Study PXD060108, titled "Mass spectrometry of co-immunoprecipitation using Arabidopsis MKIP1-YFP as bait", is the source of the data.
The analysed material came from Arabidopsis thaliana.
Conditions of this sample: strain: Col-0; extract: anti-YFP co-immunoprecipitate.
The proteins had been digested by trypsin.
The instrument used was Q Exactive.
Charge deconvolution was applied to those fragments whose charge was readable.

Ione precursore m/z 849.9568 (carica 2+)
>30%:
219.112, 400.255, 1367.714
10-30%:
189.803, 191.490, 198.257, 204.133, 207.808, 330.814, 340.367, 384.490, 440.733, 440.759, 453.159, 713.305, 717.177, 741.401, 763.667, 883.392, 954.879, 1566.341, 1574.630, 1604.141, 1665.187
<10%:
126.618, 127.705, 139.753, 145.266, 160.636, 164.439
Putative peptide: FALPSEDQQLGLPVGK
Match confidence: 90%
Elemental formula: C77H123N19O24 | Error: +0.1 ppm | Share of listed intensity explained: 33% | Stretches of unproven order: F1-A2, P4-L12, P13-V14, G15-K16
Peak annotations: 1367.714: y13+, 219.112: b2+, 400.255: y4+, 204.133: y2+